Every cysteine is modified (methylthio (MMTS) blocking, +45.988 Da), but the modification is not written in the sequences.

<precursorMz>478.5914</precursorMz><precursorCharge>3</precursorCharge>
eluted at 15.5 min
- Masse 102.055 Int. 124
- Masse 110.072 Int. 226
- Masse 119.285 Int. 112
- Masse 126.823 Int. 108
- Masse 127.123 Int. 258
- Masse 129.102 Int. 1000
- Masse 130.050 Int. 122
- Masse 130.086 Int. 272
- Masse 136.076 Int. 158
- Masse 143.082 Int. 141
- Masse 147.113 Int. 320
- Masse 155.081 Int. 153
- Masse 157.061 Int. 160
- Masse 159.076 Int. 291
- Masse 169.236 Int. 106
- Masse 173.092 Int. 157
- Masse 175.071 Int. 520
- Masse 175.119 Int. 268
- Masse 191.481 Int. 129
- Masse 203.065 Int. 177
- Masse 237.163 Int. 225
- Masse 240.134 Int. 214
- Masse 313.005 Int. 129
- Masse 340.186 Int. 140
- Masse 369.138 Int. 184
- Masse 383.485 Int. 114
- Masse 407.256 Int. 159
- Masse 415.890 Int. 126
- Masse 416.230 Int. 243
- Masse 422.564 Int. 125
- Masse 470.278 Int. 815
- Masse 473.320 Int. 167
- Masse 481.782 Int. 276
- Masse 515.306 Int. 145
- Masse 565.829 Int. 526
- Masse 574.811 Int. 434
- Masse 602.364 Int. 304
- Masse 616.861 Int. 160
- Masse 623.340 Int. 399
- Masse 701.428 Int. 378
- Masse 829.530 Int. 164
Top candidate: DSTTAEKVEGLKR
Assignment confidence: 99%
Competing matches: none close
PTMs: none; Calculated monoisotopic mass: 1432.7522 Da; Error: +0.1 ppm; Intensity explained: 29%; Backbone bonds with an ion: 8 of 12; Protein match: Gelsolin-like (LOC103504813, A0A1S4E792); Protein positions: 233-245; Residues the ladder does not order: D1-S2, A5-E6, G10-K12
Fragment annotation:
- Masse 102.055 Int. 124 <Imm-E>
- Masse 110.072 Int. 226 <n/a>
- Masse 119.285 Int. 112 <n/a>
- Masse 126.823 Int. 108 <n/a>
- Masse 127.123 Int. 258 <n/a>
- Masse 129.102 Int. 1000 <n/a>
- Masse 130.050 Int. 122 <n/a>
- Masse 130.086 Int. 272 <n/a>
- Masse 136.076 Int. 158 <n/a>
- Masse 143.082 Int. 141 <n/a>
- Masse 147.113 Int. 320 <n/a>
- Masse 155.081 Int. 153 <n/a>
- Masse 157.061 Int. 160 <n/a>
- Masse 159.076 Int. 291 <n/a>
- Masse 169.236 Int. 106 <n/a>
- Masse 173.092 Int. 157 <n/a>
- Masse 175.071 Int. 520 <a2>
- Masse 175.119 Int. 268 <y1>
- Masse 191.481 Int. 129 <n/a>
- Masse 203.065 Int. 177 <b2>
- Masse 237.163 Int. 225 <y4²⁺>
- Masse 240.134 Int. 214 <n/a>
- Masse 313.005 Int. 129 <n/a>
- Masse 340.186 Int. 140 <n/a>
- Masse 369.138 Int. 184 <n/a>
- Masse 383.485 Int. 114 <n/a>
- Masse 407.256 Int. 159 <n/a>
- Masse 415.890 Int. 126 <n/a>
- Masse 416.230 Int. 243 <n/a>
- Masse 422.564 Int. 125 <n/a>
- Masse 470.278 Int. 815 <n/a>
- Masse 473.320 Int. 167 <y4>
- Masse 481.782 Int. 276 <n/a>
- Masse 515.306 Int. 145 <y9²⁺>
- Masse 565.829 Int. 526 <y10²⁺>
- Masse 574.811 Int. 434 <n/a>
- Masse 602.364 Int. 304 <y5>
- Masse 616.861 Int. 160 <n/a>
- Masse 623.340 Int. 399 <n/a>
- Masse 701.428 Int. 378 <y6>
- Masse 829.530 Int. 164 <y7>

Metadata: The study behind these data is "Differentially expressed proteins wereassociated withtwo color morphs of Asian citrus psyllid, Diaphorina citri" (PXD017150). Source species: Diaphorina citri. Protease: trypsin. Data acquired on Q Exactive.